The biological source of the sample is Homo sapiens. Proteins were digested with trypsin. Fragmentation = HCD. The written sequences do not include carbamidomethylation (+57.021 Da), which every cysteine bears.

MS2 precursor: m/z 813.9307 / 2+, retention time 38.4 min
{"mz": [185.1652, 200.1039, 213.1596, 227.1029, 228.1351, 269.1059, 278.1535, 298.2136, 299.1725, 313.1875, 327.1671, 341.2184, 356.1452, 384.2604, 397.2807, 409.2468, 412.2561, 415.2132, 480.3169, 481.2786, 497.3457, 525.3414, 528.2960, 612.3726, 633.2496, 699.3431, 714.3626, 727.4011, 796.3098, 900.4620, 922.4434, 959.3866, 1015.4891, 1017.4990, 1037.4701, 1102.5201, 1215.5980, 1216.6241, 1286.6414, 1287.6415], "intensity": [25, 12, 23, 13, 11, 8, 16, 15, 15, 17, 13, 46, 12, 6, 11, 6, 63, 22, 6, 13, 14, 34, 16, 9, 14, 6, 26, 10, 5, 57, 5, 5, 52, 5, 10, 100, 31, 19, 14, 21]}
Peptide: IVQALSN(deam)SVGEIHMK
Certainty: confident, 99%
Next best: none
PTMs: deamidation on N7 | Calculated mass: 1625.8447 Da | Precursor mass error: +1.3 ppm | Cleavages seen: 10 of 14 | Protein: Amyloid-beta A4 precursor protein-binding family A member 2 (APBA2, Q99767) | Protein positions: 716-730 | Observed mass: 1625.847 Da | Residues the ladder does not order: I1-V2, S8-V9, G10-E11, M14-K15
Peak identities:
a2 185.1652
QA internal 200.1039
b2 213.1596
VQ internal 228.1351
HM internal 269.1059
y2 278.1535
VQA internal 299.1725
QAL internal 313.1875
b3 341.2184
a4 384.2604
b4 412.2561
y3 415.2132
a5 497.3457
b5 525.3414
y4 528.2960
b6 612.3726
y13-NH3^2+ 699.3431
y6 714.3626
b7 727.4011
y8 900.4620
y9 1015.4891
y10 1102.5201
y11 1215.5980
y12 1286.6414
y12 iso1 1287.6415